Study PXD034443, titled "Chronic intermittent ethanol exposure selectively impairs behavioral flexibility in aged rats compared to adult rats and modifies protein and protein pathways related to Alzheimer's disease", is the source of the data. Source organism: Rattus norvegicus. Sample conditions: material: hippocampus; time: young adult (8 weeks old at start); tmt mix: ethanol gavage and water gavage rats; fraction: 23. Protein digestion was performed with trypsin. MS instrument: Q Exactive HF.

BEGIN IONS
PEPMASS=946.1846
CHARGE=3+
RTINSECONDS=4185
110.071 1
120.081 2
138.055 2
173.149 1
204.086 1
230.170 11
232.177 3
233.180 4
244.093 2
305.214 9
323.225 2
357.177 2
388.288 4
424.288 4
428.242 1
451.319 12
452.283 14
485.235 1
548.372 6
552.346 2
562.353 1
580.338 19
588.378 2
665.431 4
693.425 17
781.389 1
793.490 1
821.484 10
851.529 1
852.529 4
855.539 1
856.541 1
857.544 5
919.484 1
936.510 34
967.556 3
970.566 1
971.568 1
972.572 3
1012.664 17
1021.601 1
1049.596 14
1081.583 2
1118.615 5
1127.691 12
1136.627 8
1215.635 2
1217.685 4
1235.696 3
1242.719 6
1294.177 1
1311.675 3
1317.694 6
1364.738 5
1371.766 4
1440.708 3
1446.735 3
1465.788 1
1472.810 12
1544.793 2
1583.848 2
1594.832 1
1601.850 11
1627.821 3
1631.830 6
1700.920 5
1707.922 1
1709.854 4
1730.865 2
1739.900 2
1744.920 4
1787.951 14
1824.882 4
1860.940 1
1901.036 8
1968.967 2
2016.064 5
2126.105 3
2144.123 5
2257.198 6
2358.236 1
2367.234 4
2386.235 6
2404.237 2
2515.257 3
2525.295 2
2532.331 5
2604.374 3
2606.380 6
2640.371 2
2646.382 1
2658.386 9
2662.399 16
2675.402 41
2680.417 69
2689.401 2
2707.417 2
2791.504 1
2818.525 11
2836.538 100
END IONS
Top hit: [+304.2071]-FQIQDISVETEDN[+0.9840]K[+304.2071]EK[+304.2071] (99%)
Modified residues: a TMTpro tag on the N-terminus, deamidation on N13, a TMTpro tag on K14 and a TMTpro tag on K16; Theoretical neutral mass: 2835.5324 Da; Error: -0.1 ppm; Explained intensity: 59%; Bond coverage: 15 of 15; Neutral mass: 2835.532 Da
Annotated peaks: 120.081 Imm-F; 244.093 internal QD; 305.214 cleaved tag; 357.177 internal IQD; 424.288 a1; 451.319 y1; 452.283 b1; 485.235 internal QIQD; 552.346 a2; 562.353 y2-H2O; 580.338 b2; 665.431 a3; 693.425 b3; 793.490 a4; 821.484 b4; 919.484 b5-NH3; 936.510 b5; 1012.664 y3; 1021.601 a6; 1049.596 b6; 1118.615 b7-H2O; 1127.691 y4; 1136.627 b7; 1217.685 b8-H2O; 1235.696 b8; 1242.719 y5; 1364.738 b9; 1371.766 y6; 1465.788 b10; 1472.810 y7; 1583.848 y8-H2O; 1594.832 b11; 1601.850 y8; 1700.920 y9; 1709.854 b12; 1787.951 y10; 1824.882 b13; 1901.036 y11; 2016.064 y12; 2126.105 y13-H2O; 2144.123 y13; 2257.198 b14; 2358.236 a15; 2367.234 y15-H2O; 2386.235 b15; 2836.538 p